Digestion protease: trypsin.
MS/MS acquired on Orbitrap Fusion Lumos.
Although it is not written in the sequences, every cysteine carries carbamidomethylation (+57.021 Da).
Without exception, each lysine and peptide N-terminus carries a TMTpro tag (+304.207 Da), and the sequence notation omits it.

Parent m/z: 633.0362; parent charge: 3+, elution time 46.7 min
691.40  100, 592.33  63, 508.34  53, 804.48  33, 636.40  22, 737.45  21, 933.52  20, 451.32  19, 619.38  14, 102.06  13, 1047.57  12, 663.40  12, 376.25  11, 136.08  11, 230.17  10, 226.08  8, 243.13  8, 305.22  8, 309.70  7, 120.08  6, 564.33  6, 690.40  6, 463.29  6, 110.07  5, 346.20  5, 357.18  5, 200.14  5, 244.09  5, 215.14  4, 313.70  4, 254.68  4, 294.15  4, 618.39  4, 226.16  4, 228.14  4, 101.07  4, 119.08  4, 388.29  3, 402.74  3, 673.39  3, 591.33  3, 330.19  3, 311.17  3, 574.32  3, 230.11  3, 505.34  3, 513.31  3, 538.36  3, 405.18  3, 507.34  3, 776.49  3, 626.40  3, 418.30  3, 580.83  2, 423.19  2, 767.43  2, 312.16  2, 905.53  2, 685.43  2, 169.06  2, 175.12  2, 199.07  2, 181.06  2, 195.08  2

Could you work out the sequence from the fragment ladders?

Taking the precursor at m/z 633.0362 with its charge of 3+, we get a neutral mass of 1896.087 Da.

y series, C-terminal residue first, counted from water plus a proton (19.018):
y1 451.32: +432.30 = K(+304.21)
y2 508.34: +57.02 = G
y3 636.40: +128.06 = Q
y4 737.45: +101.05 = T
Taking the last y ion from MH+ leaves 1159.64 = an unresolved gap

b series from the N-terminal end, starting value H+ (1.007):
b1 376.25: +375.24 = A with the terminal +304.21
b2 463.29: +87.04 = S
b3 592.33: +129.04 = E
b4 691.40: +99.07 = V
b5 804.48: +113.08 = L/I
b6 933.52: +129.04 = E
b7 1047.57: +114.05 = N

From b 1047.57, y 737.45 and the neutral mass: 113.08 = L/I

With a calculated mass of 1896.081 Da, ASEVLENLTQGK is the matched peptide. These steps cannot tell L from I.

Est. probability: 0.99
Annotation:
451.32	y1
226.16	y1^2
508.34	y2
254.68	y2^2
636.40	y3
737.45	y4
376.25	b1
463.29	b2
592.33	b3
691.40	b4
804.48	b5
933.52	b6
1047.57	b7
618.39	y3-H2O
619.38	y3-NH3
574.32	b3-H2O
673.39	b4-H2O
663.40	a4
776.49	a5
905.53	a6
200.14	internal NL-CO
215.14	internal LT
226.08	internal EN-H2O
228.14	internal NL
230.11	internal TQ
243.13	internal LE
244.09	internal EN
357.18	internal LEN
101.07	Imm-Q
102.06	Imm-E
305.22	intact tag